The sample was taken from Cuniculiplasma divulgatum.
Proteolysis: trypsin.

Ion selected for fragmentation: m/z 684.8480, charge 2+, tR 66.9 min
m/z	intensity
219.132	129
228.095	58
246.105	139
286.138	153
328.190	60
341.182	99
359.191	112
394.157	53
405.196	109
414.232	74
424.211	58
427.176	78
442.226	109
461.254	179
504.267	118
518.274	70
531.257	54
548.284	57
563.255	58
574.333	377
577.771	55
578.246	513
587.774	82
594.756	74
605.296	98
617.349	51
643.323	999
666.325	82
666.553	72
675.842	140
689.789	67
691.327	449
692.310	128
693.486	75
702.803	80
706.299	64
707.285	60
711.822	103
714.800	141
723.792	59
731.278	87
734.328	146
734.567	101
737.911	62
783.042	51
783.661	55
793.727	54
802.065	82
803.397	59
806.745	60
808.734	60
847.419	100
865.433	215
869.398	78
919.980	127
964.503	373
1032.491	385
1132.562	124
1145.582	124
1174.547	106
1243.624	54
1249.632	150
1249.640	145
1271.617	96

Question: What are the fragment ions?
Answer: y(2) at 219.132; b(3)-H2O at 228.095; b(3) at 246.105; VDA internal at 286.138; b(4)-H2O at 341.182; b(4) at 359.191; TYE internal at 394.157; y(4) at 405.196; b(5)-H2O at 442.226; y(5) at 504.267; b(6)-H2O at 605.296; y(6) at 617.349; precursor-H2O 2+ at 675.842; b(7)-H2O at 734.328; b(8)-H2O at 847.419; b(8) at 865.433; b(9) at 964.503; b(11)-H2O at 1132.562; b(12) at 1249.632

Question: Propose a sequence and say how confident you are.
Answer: SGTLTYEIVDAVT
Confidence: 99%

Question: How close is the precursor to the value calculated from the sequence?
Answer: Against the calculated m/z of 684.8483, the error is -0.4 ppm.

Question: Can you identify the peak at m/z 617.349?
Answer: Assignment for m/z 617.349: y(6), i.e. the last 6 residues (IVDAVT), charge 1+.

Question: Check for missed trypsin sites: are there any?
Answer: There are none.

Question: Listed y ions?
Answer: y2, y4, y5 and y6.